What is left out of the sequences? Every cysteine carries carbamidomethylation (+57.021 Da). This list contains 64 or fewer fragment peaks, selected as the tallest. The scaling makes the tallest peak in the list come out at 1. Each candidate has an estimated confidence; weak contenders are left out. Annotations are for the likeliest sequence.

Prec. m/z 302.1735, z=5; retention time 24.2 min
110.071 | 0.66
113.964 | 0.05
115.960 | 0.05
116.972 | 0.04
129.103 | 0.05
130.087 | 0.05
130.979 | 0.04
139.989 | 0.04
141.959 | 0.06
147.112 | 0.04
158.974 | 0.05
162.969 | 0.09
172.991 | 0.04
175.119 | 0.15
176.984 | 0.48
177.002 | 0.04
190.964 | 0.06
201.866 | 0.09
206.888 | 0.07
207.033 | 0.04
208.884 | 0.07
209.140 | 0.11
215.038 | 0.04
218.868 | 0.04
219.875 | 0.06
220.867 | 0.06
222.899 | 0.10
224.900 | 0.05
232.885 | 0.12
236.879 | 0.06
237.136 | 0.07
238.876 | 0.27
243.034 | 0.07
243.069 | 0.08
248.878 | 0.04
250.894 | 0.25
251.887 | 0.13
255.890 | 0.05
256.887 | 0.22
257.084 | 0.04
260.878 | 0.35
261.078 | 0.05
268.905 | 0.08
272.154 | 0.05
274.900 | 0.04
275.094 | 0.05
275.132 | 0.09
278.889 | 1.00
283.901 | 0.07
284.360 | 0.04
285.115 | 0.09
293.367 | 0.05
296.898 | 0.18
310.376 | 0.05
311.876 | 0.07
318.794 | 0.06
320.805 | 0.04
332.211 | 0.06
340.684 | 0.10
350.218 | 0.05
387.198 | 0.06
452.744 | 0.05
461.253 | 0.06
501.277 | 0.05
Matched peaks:
ion	m/z
y1 +R	175.119
y3 +PD	387.198
y4^2 +R	272.154
y5^2 +H	340.684
y7^2 +QL	461.253
b2 +HV	237.136
b3 +L	350.218
y7-NH3^2	452.744
b3-H2O	332.211
a2	209.140
imm H	110.071
Best candidate: HVLHVQLHRPDR
Match confidence: near certain, 99%
Modified residues: none
Formula: C66H107N25O16
Monoisotopic mass: 1505.8328 Da
Error: -1.1 ppm
Backbone bonds with an ion: 7 of 11
Taxon: Oryctolagus cuniculus
Order not fixed by the main ion series: H1-V2, H4-V5, Q6-L7, P10-D11

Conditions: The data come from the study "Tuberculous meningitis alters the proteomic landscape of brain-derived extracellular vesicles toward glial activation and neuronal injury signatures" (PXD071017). Source species: Oryctolagus cuniculus. The sample: material: brain-derived extracellular vesicles. Proteolysis was carried out with trypsin. Acquisition was done on Orbitrap Exploris 240.